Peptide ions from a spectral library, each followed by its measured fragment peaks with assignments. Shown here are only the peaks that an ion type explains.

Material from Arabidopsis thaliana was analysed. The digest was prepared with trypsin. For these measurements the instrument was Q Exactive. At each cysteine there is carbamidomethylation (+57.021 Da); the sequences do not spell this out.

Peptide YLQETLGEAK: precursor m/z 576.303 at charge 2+
m/z 136.077 rel 1.000 ann Imm-Y
m/z 249.161 rel 0.675 ann a2+
m/z 129.103 rel 0.486 ann y1-H2O+
m/z 147.113 rel 0.321 ann y1+
m/z 858.426 rel 0.301 ann y8-NH3+
m/z 747.388 rel 0.286 ann y7+
m/z 875.452 rel 0.265 ann y8+
m/z 218.152 rel 0.254 ann y2+
m/z 130.087 rel 0.199 ann y1-NH3+
m/z 429.224 rel 0.191 ann y8-H2O++
m/z 618.350 rel 0.173 ann y6+
m/z 404.214 rel 0.168 ann y4+
m/z 517.299 rel 0.146 ann y5+
m/z 277.155 rel 0.130 ann b2+
m/z 201.124 rel 0.100 ann y2-NH3+
m/z 215.140 rel 0.058 ann int TL
m/z 329.185 rel 0.044 ann y3-H2O+
m/z 988.531 rel 0.044 ann y9+
m/z 258.110 rel 0.043 ann int QE
m/z 857.442 rel 0.042 ann y8-H2O+
m/z 242.152 rel 0.040 ann int LQ
m/z 200.141 rel 0.037 ann y2-H2O+
m/z 729.381 rel 0.032 ann y7-H2O+
m/z 359.155 rel 0.031 ann int QET
ID confidence: 99%

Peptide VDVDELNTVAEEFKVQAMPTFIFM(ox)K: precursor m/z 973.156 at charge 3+
m/z 215.104 rel 1.000 ann b2+
m/z 899.476 rel 0.763 ann y7+
m/z 835.478 rel 0.523 ann y7-CH4SO+
m/z 441.219 rel 0.507 ann y3+
m/z 459.175 rel 0.438 ann int DVDE
m/z 187.109 rel 0.425 ann a2+
m/z 129.103 rel 0.357 ann y1-H2O+
m/z 330.131 rel 0.331 ann int DVD
m/z 377.220 rel 0.307 ann y3-CH4SO+
m/z 294.150 rel 0.282 ann y2+
m/z 344.147 rel 0.274 ann int VDE
m/z 120.082 rel 0.265 ann Imm-F
m/z 429.200 rel 0.263 ann b4+
m/z 1030.516 rel 0.228 ann y8+
m/z 1229.617 rel 0.225 ann y10+
m/z 358.163 rel 0.222 ann int DEL
m/z 967.495 rel 0.214 ann parent-NH3+++
m/z 1037.558 rel 0.208 ann y9-CH4SO+
m/z 1328.683 rel 0.205 ann y11+
m/z 1101.552 rel 0.184 ann y9+
m/z 966.520 rel 0.175 ann y8-CH4SO+
m/z 1165.607 rel 0.157 ann y10-CH4SO+
m/z 1124.067 rel 0.151 ann y19++
m/z 966.991 rel 0.145 ann y16++
m/z 1264.680 rel 0.143 ann y11-CH4SO+
m/z 868.410 rel 0.142 ann b8-H2O+
m/z 1212.587 rel 0.133 ann y10-NH3+
m/z 1016.536 rel 0.127 ann y17++
m/z 671.327 rel 0.127 ann b6+
m/z 886.425 rel 0.115 ann b8+
m/z 701.379 rel 0.113 ann y5+
m/z 314.172 rel 0.107 ann b3+
m/z 490.303 rel 0.106 ann y4-CH4SO+
m/z 230.151 rel 0.103 ann y2-CH4SO+
m/z 315.169 rel 0.095 ann int NTV
m/z 457.230 rel 0.094 ann int VDEL
m/z 477.202 rel 0.094 ann int AEEF
m/z 935.479 rel 0.093 ann b17-H2O++
m/z 346.178 rel 0.093 ann int PTF
m/z 802.424 rel 0.091 ann y6+
m/z 147.114 rel 0.085 ann y1+
m/z 1456.761 rel 0.085 ann y12+
m/z 869.400 rel 0.081 ann b8-NH3+
m/z 297.158 rel 0.081 ann int NTV-H2O
m/z 459.261 rel 0.073 ann int PTFI
m/z 299.173 rel 0.072 ann int VQA
m/z 1180.608 rel 0.071 ann y20++
m/z 1115.566 rel 0.068 ann y19-NH3++
m/z 540.238 rel 0.068 ann b5-H2O+
m/z 637.375 rel 0.067 ann y5-CH4SO+
ID confidence: 99%

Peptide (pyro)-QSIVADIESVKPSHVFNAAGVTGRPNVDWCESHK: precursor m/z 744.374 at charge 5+
m/z 871.412 rel 1.000 ann y15++
m/z 906.932 rel 0.745 ann y16++
m/z 411.227 rel 0.721 ann b4+
m/z 1073.009 rel 0.635 ann y19++
m/z 999.473 rel 0.630 ann y18++
m/z 383.232 rel 0.609 ann a4+
m/z 312.157 rel 0.556 ann b3+
m/z 793.368 rel 0.470 ann y13++
m/z 129.103 rel 0.407 ann y1-H2O+
m/z 846.357 rel 0.379 ann y6+
m/z 942.452 rel 0.370 ann y17++
m/z 201.125 rel 0.368 ann int SI
m/z 898.446 rel 0.341 ann y24+++
m/z 294.146 rel 0.330 ann b3-H2O+
m/z 286.142 rel 0.324 ann int VAD
m/z 120.082 rel 0.322 ann Imm-F
m/z 284.164 rel 0.300 ann a3+
m/z 597.290 rel 0.296 ann b6+
m/z 1283.615 rel 0.247 ann y23++ iso1
m/z 159.092 rel 0.233 ann Imm-W
m/z 855.750 rel 0.218 ann y23+++
m/z 1003.491 rel 0.218 ann y27+++
m/z 960.481 rel 0.208 ann y26+++
m/z 177.103 rel 0.206 ann y3-H2O++
m/z 482.263 rel 0.185 ann b5+
m/z 243.135 rel 0.184 ann int IE
m/z 568.309 rel 0.170 ann b11-H2O++
m/z 842.900 rel 0.163 ann y14++
m/z 852.928 rel 0.157 ann b16-NH3++ iso1
m/z 300.156 rel 0.153 ann int ADI
m/z 862.913 rel 0.152 ann y15-H2O++ iso1
m/z 660.279 rel 0.151 ann y5+
m/z 229.119 rel 0.149 ann int DI
m/z 143.119 rel 0.142 ann int VA-CO
m/z 147.114 rel 0.136 ann y1+
m/z 1283.117 rel 0.136 ann y23++
m/z 862.416 rel 0.132 ann y15-H2O++
m/z 171.114 rel 0.128 ann int VA
m/z 852.432 rel 0.125 ann b16-NH3++
m/z 429.199 rel 0.124 ann int ADIE
m/z 199.072 rel 0.116 ann b2+
m/z 990.969 rel 0.112 ann y18-NH3++
m/z 1122.547 rel 0.108 ann y20++
m/z 897.927 rel 0.108 ann y16-H2O++
m/z 215.140 rel 0.103 ann int IE-CO
m/z 710.378 rel 0.096 ann b7+
ID confidence: 99%

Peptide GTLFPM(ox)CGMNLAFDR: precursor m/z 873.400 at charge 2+
m/z 254.151 rel 1.000 ann b3-H2O+
m/z 1263.567 rel 0.985 ann y11-CH4SO+
m/z 664.287 rel 0.716 ann y11++
m/z 1327.566 rel 0.532 ann y11+
m/z 1083.477 rel 0.500 ann y9+
m/z 632.288 rel 0.246 ann y11-CH4SO++
m/z 923.443 rel 0.241 ann y8+
m/z 272.162 rel 0.239 ann b3+
m/z 175.120 rel 0.234 ann y1+
m/z 245.097 rel 0.216 ann int PM(ox)
m/z 508.256 rel 0.187 ann y4+
m/z 120.082 rel 0.186 ann Imm-F
m/z 437.216 rel 0.142 ann y3+
m/z 1166.505 rel 0.112 ann y10-CH4SO+
m/z 705.826 rel 0.112 ann y12-CH4SO++
m/z 735.384 rel 0.106 ann y6+
m/z 1230.521 rel 0.094 ann y10+
m/z 290.147 rel 0.088 ann y2+
m/z 737.819 rel 0.081 ann y12++
m/z 621.338 rel 0.074 ann y5+
m/z 866.421 rel 0.068 ann y7+
m/z 159.077 rel 0.056 ann b2+
m/z 615.758 rel 0.055 ann y10++
m/z 405.128 rel 0.049 ann int PM(ox)C
m/z 141.067 rel 0.029 ann b2-H2O+
m/z 707.238 rel 0.023 ann int PM(ox)CGMN
m/z 1066.451 rel 0.021 ann y9-NH3+
m/z 462.152 rel 0.020 ann int PM(ox)CG
m/z 1474.621 rel 0.019 ann y12+
m/z 187.145 rel 0.019 ann int TL-CO
m/z 655.779 rel 0.019 ann y11-NH3++
m/z 401.218 rel 0.018 ann b4-H2O+
m/z 273.122 rel 0.016 ann y2-NH3+
m/z 158.093 rel 0.016 ann y1-NH3+
m/z 655.277 rel 0.015 ann y11-H2O++
m/z 215.140 rel 0.014 ann int TL
ID confidence: 99%

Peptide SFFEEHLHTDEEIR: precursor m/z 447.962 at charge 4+
m/z 120.082 rel 1.000 ann Imm-F
m/z 207.114 rel 0.634 ann a2+
m/z 899.425 rel 0.237 ann y7+
m/z 288.204 rel 0.183 ann y2+
m/z 762.367 rel 0.154 ann y6+
m/z 249.124 rel 0.147 ann int FE-CO
m/z 546.290 rel 0.109 ann y4+
m/z 661.316 rel 0.088 ann y5+
m/z 175.120 rel 0.086 ann y1+
m/z 1012.511 rel 0.082 ann y8+
m/z 695.333 rel 0.072 ann y11-H2O++
m/z 251.153 rel 0.069 ann int HL
m/z 396.153 rel 0.068 ann int EEH
m/z 630.802 rel 0.068 ann y10-H2O++
m/z 267.112 rel 0.061 ann int EH
m/z 378.142 rel 0.057 ann int EEH-H2O
m/z 704.328 rel 0.054 ann y11++
m/z 249.098 rel 0.048 ann int EH-H2O
m/z 695.823 rel 0.047 ann y11-NH3++
m/z 639.811 rel 0.046 ann y10++
m/z 380.195 rel 0.045 ann int EHL
m/z 881.409 rel 0.042 ann y7-H2O+
m/z 277.118 rel 0.041 ann int FE
m/z 223.156 rel 0.040 ann int HL-CO
m/z 235.109 rel 0.040 ann b2+
m/z 417.247 rel 0.040 ann y3+
m/z 450.215 rel 0.040 ann y7++
m/z 575.287 rel 0.036 ann y9++
m/z 441.209 rel 0.034 ann y7-H2O++
m/z 566.287 rel 0.017 ann y9-H2O++
m/z 509.235 rel 0.016 ann int EEHL
m/z 158.093 rel 0.014 ann y1-NH3+
m/z 744.358 rel 0.014 ann y6-H2O+
m/z 777.862 rel 0.014 ann y12++
m/z 518.909 rel 0.012 ann y12+++
m/z 271.177 rel 0.012 ann y2-NH3+
m/z 497.752 rel 0.011 ann y8-H2O++
m/z 528.277 rel 0.010 ann y4-H2O+
ID confidence: 99%